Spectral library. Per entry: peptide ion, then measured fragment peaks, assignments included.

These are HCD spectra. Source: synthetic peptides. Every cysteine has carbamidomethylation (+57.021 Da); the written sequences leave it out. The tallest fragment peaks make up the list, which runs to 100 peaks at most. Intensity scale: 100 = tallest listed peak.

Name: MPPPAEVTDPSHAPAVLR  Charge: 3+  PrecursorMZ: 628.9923
mz[828.938]=100 (y_16 2+)
mz[552.961]=52 (y_16 3+)
mz[585.312]=39 (y_17 3+)
mz[474.274]=24 (y_9 2+)
mz[201.105]=17 (a_2)
mz[229.100]=16 (b_2)
mz[877.465]=13 (y_17 2+)
mz[780.412]=13 (y_15 2+)
mz[555.361]=9 (y_5)
mz[938.428]=7 (b_9)
mz[326.153]=7 (b_3)
mz[710.335]=6
mz[181.097]=4
mz[626.399]=4 (y_6)
mz[665.808]=4 (b_13 2+)
mz[382.232]=3 (y_7 2+)
mz[947.541]=3 (y_9)
mz[551.762]=2
mz[623.323]=2
mz[807.388]=2
mz[247.074]=2
mz[520.611]=1 (y_15 3+)
mz[600.287]=1
mz[516.245]=1
mz[631.845]=1 (y_12 2+)
mz[731.886]=1 (y_14 2+)
mz[465.270]=1 (y_9-H2O 2+)
mz[768.339]=1
ID confidence: secure, 99%